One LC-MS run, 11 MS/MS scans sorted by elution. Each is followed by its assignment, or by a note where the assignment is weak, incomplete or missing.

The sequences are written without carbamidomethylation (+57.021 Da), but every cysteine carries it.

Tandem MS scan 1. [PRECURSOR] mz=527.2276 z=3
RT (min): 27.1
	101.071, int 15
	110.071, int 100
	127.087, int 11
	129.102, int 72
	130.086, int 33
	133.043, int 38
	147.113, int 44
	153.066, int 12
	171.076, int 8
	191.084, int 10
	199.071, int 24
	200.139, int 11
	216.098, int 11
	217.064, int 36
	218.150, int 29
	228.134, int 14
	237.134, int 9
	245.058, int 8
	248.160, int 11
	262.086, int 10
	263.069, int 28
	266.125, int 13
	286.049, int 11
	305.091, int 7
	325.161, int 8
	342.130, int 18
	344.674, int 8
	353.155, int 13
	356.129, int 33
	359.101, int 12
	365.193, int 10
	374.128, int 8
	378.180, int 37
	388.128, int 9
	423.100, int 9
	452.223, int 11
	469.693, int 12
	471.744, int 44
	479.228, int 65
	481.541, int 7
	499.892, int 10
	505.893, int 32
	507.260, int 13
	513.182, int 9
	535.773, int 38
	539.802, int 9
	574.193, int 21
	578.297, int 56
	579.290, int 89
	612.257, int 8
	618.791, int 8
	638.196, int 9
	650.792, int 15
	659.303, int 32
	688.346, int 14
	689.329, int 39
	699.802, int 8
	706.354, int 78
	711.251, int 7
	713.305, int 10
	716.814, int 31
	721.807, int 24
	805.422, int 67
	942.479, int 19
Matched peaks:
147.113  y1 +K
218.150  y2 +A
378.180  y3 +C
479.228  y4 +T
578.297  y5 +V
706.354  y6 +Q
805.422  y7 +V
942.479  y8 +H
471.744  y8 2+
507.260  y9 2+ +A
535.773  y10 2+ +G
579.290  y11 2+ +S
659.303  y12 2+ +C
716.814  y13 2+ +D
263.069  b2 +M[Oxidation]D
423.100  b3 +C
638.196  b6 +SGA
388.128  b7 2+ +H
129.102  y1-H2O
130.086  y1-NH3
200.139  y2-H2O
688.346  y6-H2O
689.329  y6-NH3
344.674  y6-H2O 2+
650.792  y12-NH3 2+
199.071  b2-CH4SO
245.058  b2-H2O
359.101  b3-CH4SO
574.193  b6-CH4SO
711.251  b7-CH4SO
505.893  precursor-CH4SO 3+
216.098  int(SGA)
228.134  int(VQ)
237.134  int(HV)
262.086  int(TC)
266.125  int(GAH)
305.091  int(CSG)
353.155  int(SGAH)
365.193  int(HVQ)
101.071  imm Q
110.071  imm H
133.043  imm C(cam)
Sequence: M[Oxidation]DCSGAHVQVTCAK
Probability correct: 0.99
Elemental formula: C61H102N20O23S3; Error: +1.3 ppm; Order not fixed by the main ion series: none

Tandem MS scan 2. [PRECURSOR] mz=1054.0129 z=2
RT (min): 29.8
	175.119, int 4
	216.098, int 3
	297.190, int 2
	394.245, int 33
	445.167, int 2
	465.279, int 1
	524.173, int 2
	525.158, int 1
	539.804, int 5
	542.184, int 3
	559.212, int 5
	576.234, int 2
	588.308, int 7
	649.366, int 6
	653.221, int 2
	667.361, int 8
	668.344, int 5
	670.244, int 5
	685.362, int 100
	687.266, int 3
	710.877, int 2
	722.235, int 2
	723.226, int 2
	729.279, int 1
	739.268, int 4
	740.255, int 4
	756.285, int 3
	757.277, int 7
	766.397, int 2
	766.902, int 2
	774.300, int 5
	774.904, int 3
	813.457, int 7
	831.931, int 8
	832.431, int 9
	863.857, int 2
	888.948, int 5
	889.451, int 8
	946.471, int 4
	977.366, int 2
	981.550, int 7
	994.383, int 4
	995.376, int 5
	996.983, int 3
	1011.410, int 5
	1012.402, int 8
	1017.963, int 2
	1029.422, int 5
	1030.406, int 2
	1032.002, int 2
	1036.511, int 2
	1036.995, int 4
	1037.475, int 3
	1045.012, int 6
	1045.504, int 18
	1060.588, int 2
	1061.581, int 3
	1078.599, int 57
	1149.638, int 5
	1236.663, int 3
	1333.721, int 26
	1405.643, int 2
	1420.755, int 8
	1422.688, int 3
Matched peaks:
175.119  y1 +R
588.308  y5
685.362  y6 +P
813.457  y7 +K
981.550  y9 +PA
1078.599  y10 +P
539.804  y10 2+
1149.638  y11 +A
1236.663  y12 +S
1333.721  y13 +P
667.361  y13 2+
1420.755  y14 +S
710.877  y14 2+
774.904  y15 2+ +Q
831.931  y16 2+ +N
888.948  y17 2+ +N
946.471  y18 2+ +N[Deamidated]
996.983  y19 2+ +T
216.098  b2 +NT
445.167  b4 +N[Deamidated]N
559.212  b5 +N
687.266  b6 +Q
774.300  b7 +S
1029.422  b10 +PSA
668.344  y6-NH3
1060.588  y10-H2O
1061.581  y10-NH3
766.397  y15-NH3 2+
542.184  b5-NH3
670.244  b6-NH3
756.285  b7-H2O
757.277  b7-NH3
1011.410  b10-H2O
1012.402  b10-NH3
1405.643  b14-NH3
1045.012  precursor-H2O 2+
1045.504  precursor-NH3 2+
297.190  int(PAK)
394.245  int(PPAK)
766.902  y15-NH3 2+ 13C
832.431  y16 2+ 13C
889.451  y17 2+ 13C
Sequence: NTN[Deamidated]NNQSPSAPPAKPPSTQR
Probability correct: 0.65
Also possible: NTNN[Deamidated]NQSPSAPPAKPPSTQR (confidence 0.30)
The doubt is over which residue is modified.
Protein match: A-kinase anchor protein 4 (AKAP4, Q5JQC9); Residues: 184-203

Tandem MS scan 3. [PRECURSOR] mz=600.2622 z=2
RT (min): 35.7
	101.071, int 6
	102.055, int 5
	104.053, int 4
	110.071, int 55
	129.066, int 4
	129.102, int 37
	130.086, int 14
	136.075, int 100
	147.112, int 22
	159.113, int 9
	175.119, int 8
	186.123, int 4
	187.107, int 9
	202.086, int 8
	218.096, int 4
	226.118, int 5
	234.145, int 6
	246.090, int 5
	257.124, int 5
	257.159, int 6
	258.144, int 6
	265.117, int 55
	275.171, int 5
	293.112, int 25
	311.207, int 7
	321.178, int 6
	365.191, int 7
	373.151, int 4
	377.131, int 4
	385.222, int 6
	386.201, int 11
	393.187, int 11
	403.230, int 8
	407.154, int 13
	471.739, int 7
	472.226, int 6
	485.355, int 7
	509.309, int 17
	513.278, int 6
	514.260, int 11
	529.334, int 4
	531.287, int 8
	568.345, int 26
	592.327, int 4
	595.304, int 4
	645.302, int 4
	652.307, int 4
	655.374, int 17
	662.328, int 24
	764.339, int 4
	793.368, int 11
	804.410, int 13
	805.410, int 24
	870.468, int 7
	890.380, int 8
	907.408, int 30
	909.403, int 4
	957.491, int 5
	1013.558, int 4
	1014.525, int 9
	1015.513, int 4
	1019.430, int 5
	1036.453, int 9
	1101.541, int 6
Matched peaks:
147.112  y1 +K
275.171  y2 +Q
403.230  y3 +Q
531.287  y4 +Q
662.328  y5 +M
793.368  y6 +M
907.408  y7 +N
1036.453  y8 +E
293.112  b2 +YE
407.154  b3 +N
129.102  y1-H2O
130.086  y1-NH3
257.159  y2-H2O
258.144  y2-NH3
386.201  y3-NH3
513.278  y4-H2O
514.260  y4-NH3
645.302  y5-NH3
890.380  y7-NH3
1019.430  y8-NH3
265.117  a2
218.096  int(NM-CO)
246.090  int(NM)
257.124  int(QQ)
377.131  int(NMM)
101.071  imm Q
102.055  imm E
104.053  imm M
136.075  imm Y
Sequence: YENMMQQQK
Probability correct: 0.99
Elemental formula: C49H78N14O17S2; Error: -1.0 ppm; Protein match: Cilia- and flagella-associated protein 43 (CFAP43, Q8NDM7); Residues: 1624-1632; Order not fixed by the main ion series: none
Apparently also in the isolation window: VSGSSQSPPNLK [z=2] - b2 187.107, y5 568.345, y6 655.374, y8 870.468, y9 957.491, y10 1014.525

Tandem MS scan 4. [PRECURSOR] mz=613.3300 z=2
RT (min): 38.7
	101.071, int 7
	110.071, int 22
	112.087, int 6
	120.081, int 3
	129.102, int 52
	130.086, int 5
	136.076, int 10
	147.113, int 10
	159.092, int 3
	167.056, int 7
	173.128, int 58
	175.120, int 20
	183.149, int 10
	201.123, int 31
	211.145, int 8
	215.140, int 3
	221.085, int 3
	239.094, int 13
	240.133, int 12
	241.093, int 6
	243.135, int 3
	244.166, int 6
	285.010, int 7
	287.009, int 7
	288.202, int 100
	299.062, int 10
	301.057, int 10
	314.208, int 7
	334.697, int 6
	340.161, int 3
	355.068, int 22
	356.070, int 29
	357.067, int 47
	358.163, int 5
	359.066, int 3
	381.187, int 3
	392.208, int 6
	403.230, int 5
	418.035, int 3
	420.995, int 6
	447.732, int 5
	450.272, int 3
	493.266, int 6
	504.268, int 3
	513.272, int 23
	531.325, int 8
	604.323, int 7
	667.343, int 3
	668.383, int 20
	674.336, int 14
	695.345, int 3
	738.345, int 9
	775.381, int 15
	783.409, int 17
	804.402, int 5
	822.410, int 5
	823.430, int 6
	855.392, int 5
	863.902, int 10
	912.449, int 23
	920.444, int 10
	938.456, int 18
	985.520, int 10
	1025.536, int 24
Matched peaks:
175.120  y1 +R
288.202  y2 +L
403.230  y3 +D
531.325  y4 +K
668.383  y5 +H
334.697  y5 2+
783.409  y6 +D
392.208  y6 2+
912.449  y7 +E
1025.536  y8 +L
513.272  y8 2+
201.123  b2 +SI
314.208  b3 +L
823.430  b7
938.456  b8 +D
504.268  y8-H2O 2+
920.444  b8-H2O
173.128  a2
604.323  precursor-H2O 2+
215.140  int(LE-CO)
243.135  int(LE)
358.163  int(LED)
381.187  int(DHK)
110.071  imm H
112.087  imm R-NH3
Sequence: SILEDHKDLR
Probability correct: 0.99
Elemental formula: C52H88N16O18; Error: -0.7 ppm; Protein match: Sperm-associated microtubule inner protein 4 (SPMIP4, Q8N865); Residues: 560-569; Order not fixed by the main ion series: S1-I2

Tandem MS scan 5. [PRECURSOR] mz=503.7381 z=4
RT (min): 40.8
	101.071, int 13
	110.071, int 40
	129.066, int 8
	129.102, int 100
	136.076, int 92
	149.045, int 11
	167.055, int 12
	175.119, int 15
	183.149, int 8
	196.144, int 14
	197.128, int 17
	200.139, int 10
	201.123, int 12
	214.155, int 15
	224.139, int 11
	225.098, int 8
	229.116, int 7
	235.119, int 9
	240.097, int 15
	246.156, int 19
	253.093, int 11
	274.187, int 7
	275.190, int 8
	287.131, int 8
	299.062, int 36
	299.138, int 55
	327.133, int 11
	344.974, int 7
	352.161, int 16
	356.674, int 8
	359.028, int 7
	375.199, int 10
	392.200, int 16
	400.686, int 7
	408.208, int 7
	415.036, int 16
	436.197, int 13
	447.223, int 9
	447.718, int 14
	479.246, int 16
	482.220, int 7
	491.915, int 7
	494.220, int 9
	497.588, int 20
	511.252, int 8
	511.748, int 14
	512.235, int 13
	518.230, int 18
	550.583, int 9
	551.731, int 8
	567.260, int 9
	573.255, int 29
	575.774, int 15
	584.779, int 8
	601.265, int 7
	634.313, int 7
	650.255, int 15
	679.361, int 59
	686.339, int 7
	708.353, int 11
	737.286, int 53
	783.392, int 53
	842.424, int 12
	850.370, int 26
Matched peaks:
175.119  y1 +R
246.156  y2 +A
375.199  y3 +E
650.255  y5 +CD
737.286  y6 +S
850.370  y7 +L
494.220  y8 2+ +H
551.731  y9 2+ +N[Deamidated]
601.265  y10 2+ +V
518.230  y13 3+ +HDV
550.583  y14 3+ +P
200.139  b2 +AK
356.674  b6 2+
352.161  int(HDV)
110.071  imm H
136.076  imm Y
Sequence: AKYPHDVVN[Deamidated]HLSCDEAR
Probability correct: 0.99
Elemental formula: C85H130N26O29S; Error: +0.8 ppm; Protein match: Sperm acrosome-associated protein 9 (SPACA9, Q96E40); Residues: 115-131; Order not fixed by the main ion series: A1-K2, H5-D6, C13-D14
Apparently also in the isolation window: QLVEQQPIHTCR [z=3] - y3 436.197, y4 573.255, y5 686.339, y6 783.392

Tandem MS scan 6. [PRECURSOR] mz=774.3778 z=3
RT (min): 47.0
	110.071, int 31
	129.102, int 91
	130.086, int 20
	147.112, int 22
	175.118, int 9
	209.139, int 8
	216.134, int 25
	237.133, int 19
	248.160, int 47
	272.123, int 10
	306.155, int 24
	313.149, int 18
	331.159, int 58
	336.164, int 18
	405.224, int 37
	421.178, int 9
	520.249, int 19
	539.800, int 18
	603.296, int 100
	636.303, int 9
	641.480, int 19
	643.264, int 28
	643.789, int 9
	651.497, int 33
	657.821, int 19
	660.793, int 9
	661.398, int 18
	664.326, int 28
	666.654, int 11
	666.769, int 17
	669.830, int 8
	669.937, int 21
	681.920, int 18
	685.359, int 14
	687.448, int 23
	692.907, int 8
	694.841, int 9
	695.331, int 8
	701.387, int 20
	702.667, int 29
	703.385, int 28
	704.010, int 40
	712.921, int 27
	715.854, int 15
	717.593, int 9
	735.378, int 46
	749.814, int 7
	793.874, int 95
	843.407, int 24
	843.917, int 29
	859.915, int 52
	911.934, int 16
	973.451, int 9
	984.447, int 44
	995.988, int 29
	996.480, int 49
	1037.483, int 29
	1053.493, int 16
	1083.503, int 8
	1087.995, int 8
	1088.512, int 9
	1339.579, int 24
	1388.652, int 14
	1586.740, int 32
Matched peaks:
147.112  y1 +K
248.160  y2 +T
603.296  y5 +PEE
1586.740  y14
793.874  y14 2+
843.407  y15 2+ +V
911.934  y16 2+ +H
995.988  y18 2+ +PA
664.326  y18 3+
1053.493  y19 2+ +D
702.667  y19 3+
216.134  b2 +SK
331.159  b3 +D
636.303  b6 +PAH
735.378  b7 +V
859.915  b16 2+
1037.483  b19 2+ +PEE
1087.995  b20 2+ +T
129.102  y1-H2O
130.086  y1-NH3
313.149  b3-H2O
209.139  int(HV-CO)
237.133  int(HV)
306.155  int(PAH)
405.224  int(PAHV)
421.178  int(DPAH)
110.071  imm H
Sequence: SKDPAHVPMLAGNREDPEETK
Probability correct: 0.90
Elemental formula: C97H157N29O35S; Error: -0.1 ppm; Protein match: Protein SPATA31F1 (SPATA31F1, Q6ZU69); Residues: 1035-1055; Order not fixed by the main ion series: S1-K2, P4-A5, P8-D16, P17-E19

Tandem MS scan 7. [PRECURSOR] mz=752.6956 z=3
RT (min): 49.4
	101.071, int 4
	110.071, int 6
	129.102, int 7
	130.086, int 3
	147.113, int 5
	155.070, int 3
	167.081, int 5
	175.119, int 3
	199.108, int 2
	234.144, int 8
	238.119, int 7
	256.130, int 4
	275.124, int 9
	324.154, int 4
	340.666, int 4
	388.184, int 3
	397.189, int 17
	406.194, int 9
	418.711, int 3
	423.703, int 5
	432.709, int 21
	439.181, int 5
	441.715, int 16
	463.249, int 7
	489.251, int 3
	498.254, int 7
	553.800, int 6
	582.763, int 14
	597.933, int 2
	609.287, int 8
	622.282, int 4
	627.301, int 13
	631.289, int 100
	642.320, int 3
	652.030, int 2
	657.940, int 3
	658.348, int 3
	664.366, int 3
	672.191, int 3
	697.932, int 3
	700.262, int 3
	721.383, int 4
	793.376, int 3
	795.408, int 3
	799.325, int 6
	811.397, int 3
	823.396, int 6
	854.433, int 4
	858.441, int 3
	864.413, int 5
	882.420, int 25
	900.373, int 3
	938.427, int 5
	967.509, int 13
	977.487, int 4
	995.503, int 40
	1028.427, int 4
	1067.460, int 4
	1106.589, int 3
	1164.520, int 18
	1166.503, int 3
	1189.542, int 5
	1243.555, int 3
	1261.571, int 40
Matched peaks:
147.113  y1 +K
234.144  y2 +S
463.249  y4 +TQ
823.396  y7 +CTV
938.427  y8 +D
1067.460  y9 +E
1164.520  y10 +P
582.763  y10 2+
1261.571  y11 +P
631.289  y11 2+
275.124  b2 +HH
627.301  b6
406.194  b8 2+ +PS
882.420  b9 +A
441.715  b9 2+
995.503  b10 +L
498.254  b10 2+
129.102  y1-H2O
130.086  y1-NH3
1243.555  y11-H2O
622.282  y11-H2O 2+
609.287  b6-H2O
793.376  b8-H2O
397.189  b8-H2O 2+
864.413  b9-H2O
432.709  b9-H2O 2+
977.487  b10-H2O
489.251  b10-H2O 2+
967.509  a10
199.108  int(PT)
238.119  int(PSA-H2O)
256.130  int(PSA)
324.154  int(PPE)
439.181  int(PPED)
700.262  int(PPEDCT)
101.071  imm Q
110.071  imm H
Sequence: HHGPPTPSALPPEDCTVTQSK
Probability correct: 0.99
Elemental formula: C96H150N28O33S; Error: +0.4 ppm; Order not fixed by the main ion series: G3-T6, P7-S8, C15-V17, T18-Q19

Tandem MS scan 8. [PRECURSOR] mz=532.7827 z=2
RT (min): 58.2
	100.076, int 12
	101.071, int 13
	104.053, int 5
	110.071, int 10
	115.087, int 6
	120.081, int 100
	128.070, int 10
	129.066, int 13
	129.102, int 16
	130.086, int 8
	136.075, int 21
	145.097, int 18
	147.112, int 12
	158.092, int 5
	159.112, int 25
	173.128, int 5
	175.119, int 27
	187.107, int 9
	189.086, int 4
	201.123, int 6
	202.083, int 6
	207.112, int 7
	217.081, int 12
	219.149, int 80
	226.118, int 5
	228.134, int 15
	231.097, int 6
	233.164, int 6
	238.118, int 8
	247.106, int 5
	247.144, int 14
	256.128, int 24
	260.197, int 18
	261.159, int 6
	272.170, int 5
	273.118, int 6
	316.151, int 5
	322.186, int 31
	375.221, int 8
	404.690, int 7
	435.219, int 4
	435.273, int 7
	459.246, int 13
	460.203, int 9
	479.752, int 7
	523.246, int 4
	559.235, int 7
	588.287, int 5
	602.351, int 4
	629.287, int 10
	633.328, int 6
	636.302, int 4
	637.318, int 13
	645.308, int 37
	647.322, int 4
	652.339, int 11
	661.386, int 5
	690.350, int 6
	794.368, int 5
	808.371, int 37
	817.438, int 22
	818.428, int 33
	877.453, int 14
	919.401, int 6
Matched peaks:
147.112  y1 +K
260.197  y2 +L
375.221  y3 +N[Deamidated]
602.351  y5 +VQ
818.428  y7 +SE
459.246  y8 2+ +V
247.144  b2 +FV
690.350  b6
129.102  y1-H2O
130.086  y1-NH3
219.149  a2
316.151  int(VSE)
101.071  imm Q
120.081  imm F
Sequence: FVSEVQN[Deamidated]LK
Probability correct: 0.95
Elemental formula: C48H77N11O16; Error: -3.9 ppm; Protein match: Protein FAM209B (FAM209B, Q5JX69); Residues: 126-134; Order not fixed by the main ion series: S3-E4, V5-Q6

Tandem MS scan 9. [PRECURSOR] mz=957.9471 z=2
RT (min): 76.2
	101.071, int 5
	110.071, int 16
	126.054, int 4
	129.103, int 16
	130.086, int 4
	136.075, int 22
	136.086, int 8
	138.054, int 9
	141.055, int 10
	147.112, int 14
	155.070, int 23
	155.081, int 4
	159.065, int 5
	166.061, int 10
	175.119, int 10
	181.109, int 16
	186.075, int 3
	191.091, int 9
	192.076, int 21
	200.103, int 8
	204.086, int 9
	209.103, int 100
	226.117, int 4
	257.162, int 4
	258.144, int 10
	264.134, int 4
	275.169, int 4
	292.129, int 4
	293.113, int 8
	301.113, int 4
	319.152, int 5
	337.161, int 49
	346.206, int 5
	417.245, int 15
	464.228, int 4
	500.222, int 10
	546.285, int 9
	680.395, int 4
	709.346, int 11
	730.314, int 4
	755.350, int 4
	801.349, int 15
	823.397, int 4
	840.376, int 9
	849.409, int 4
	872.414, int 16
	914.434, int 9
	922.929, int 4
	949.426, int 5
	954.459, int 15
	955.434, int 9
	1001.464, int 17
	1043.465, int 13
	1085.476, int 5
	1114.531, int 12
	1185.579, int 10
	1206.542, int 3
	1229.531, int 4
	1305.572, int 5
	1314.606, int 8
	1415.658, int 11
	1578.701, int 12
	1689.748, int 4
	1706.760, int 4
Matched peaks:
147.112  y1 +K
275.169  y2 +Q
346.206  y3 +A
417.245  y4 +A
546.285  y5 +E
709.346  y6 +Y
872.414  y7 +Y
1001.464  y8 +E
1114.531  y9 +I
1185.579  y10 +A
1314.606  y11 +E
1415.658  y12 +T
1578.701  y13 +Y
1706.760  y14 +Q
209.103  b2 +AH
337.161  b3 +Q
500.222  b4 +Y
730.314  b6 +TE
801.349  b7 +A
914.434  b8 +I
1043.465  b9 +E
1206.542  b10 +Y
129.103  y1-H2O
130.086  y1-NH3
257.162  y2-H2O
258.144  y2-NH3
1689.748  y14-NH3
191.091  b2-H2O
319.152  b3-H2O
181.109  a2
949.426  precursor-NH3 2+
200.103  int(AQ)
264.134  int(QY-CO)
292.129  int(QY)
293.113  int(EY)
101.071  imm Q
110.071  imm H
136.075  imm Y
Sequence: AHQYTEAIEYYEAAQK
Probability correct: 0.99
Elemental formula: C86H123N21O29; Error: +0.0 ppm; Protein match: Tetratricopeptide repeat protein 21A (TTC21A, Q8NDW8); Residues: 775-790; Order not fixed by the main ion series: A1-H2

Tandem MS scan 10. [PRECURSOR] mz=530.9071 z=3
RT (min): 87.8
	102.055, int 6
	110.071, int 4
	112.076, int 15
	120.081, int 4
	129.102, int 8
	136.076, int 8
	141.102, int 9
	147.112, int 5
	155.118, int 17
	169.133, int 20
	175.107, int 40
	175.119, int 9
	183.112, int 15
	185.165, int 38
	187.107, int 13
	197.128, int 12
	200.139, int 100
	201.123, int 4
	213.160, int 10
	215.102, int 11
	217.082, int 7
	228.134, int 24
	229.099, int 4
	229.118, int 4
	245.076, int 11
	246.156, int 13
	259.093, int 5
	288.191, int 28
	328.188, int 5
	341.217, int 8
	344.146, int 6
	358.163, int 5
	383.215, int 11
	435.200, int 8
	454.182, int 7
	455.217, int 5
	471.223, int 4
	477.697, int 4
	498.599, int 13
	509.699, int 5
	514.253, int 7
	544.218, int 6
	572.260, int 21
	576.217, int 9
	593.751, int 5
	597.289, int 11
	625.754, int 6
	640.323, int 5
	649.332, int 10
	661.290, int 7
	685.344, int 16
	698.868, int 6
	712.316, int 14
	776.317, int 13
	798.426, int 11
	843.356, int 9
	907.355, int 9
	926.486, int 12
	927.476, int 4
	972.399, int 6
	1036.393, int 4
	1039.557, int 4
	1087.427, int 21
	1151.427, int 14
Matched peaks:
175.119  y1 +R
246.156  y2 +A
383.215  y3 +H
514.253  y4 +M
661.290  y5 +M[Oxidation]
776.317  y6 +D
907.355  y7 +M
454.182  y7 2+
1036.393  y8 +E
1151.427  y9 +D
576.217  y9 2+
625.754  y10 2+ +V
228.134  b2 +NI
341.217  b3 +L
597.289  y5-CH4SO
712.316  y6-CH4SO
843.356  y7-CH4SO
972.399  y8-CH4SO
509.699  y8-H2O 2+
1087.427  y9-CH4SO
544.218  y9-CH4SO 2+
593.751  y10-CH4SO 2+
200.139  a2
328.188  int(LVD)
344.146  int(VDE)
102.055  imm E
110.071  imm H
Sequence: NILVDEMDM[Oxidation]MHAR
Probability correct: 0.95
Also possible: NILVDEMDMM[Oxidation]HAR (confidence 0.05)
The doubt is over which residue is modified.
Elemental formula: C64H107N19O22S3; Error: -0.3 ppm; Protein match: IQ domain-containing protein N (IQCN, Q9H0B3); Residues: 93-105; Order not fixed by the main ion series: N1-I2
Apparently also in the isolation window: VPVEEIQIIHMER [z=3] - b2 197.128, y3 435.200, y4 572.260, y5 685.344, y6 798.426, y7 926.486

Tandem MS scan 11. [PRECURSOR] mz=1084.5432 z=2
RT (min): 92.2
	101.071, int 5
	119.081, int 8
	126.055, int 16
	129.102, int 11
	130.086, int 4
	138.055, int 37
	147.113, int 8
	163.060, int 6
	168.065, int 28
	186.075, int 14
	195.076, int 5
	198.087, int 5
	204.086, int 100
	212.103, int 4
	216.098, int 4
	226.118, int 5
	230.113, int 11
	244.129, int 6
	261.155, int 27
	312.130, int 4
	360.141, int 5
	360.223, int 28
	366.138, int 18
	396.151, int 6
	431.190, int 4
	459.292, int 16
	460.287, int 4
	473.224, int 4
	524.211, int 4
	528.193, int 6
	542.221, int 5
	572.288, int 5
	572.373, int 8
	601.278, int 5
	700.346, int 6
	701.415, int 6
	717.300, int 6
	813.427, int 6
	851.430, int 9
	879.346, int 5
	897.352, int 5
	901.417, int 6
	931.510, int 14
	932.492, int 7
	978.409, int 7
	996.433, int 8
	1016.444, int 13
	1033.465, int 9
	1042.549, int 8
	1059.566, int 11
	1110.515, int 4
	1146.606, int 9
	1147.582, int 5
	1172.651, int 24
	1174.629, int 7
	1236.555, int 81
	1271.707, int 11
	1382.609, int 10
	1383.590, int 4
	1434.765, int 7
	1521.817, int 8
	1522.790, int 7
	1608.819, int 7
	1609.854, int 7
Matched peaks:
147.113  y1 +K
261.155  y2 +N
360.223  y3 +V
459.292  y4 +V
572.373  y5 +L
701.415  y6 +E
931.510  y8 +TE
1059.566  y9 +Q
1172.651  y10 +L
1271.707  y11 +V
1434.765  y12 +Y
1521.817  y13 +S
1608.819  y14 +S
230.113  b2 +TQ
431.190  b5 +GGS
897.352  b9
996.433  b10 +V
129.102  y1-H2O
130.086  y1-NH3
244.129  y2-NH3
813.427  y7-NH3
1042.549  y9-NH3
212.103  b2-H2O
542.221  b6-H2O
879.346  b9-H2O
978.409  b10-H2O
360.141  int(TEE)
473.224  int(TEEL)
101.071  imm Q
Sequence: TQGGSQ[Deamidated]SSYVLQTEELVVNK
Probability correct: 0.99
Elemental formula: C92H150N24O36; Error: +3.4 ppm; Protein match: Semenogelin-2 (SEMG2, Q02383); Residues: 186-205; Order not fixed by the main ion series: T1-Q2, G3-S5, T13-E14

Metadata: Taxon: Homo sapiens. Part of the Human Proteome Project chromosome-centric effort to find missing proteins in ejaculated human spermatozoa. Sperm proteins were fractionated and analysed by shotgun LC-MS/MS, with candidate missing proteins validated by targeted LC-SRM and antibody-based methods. Conditions of this sample: material: ejaculated spermatozoa. The proteins were cleaved with trypsin. The spectra were recorded with HCD fragmentation.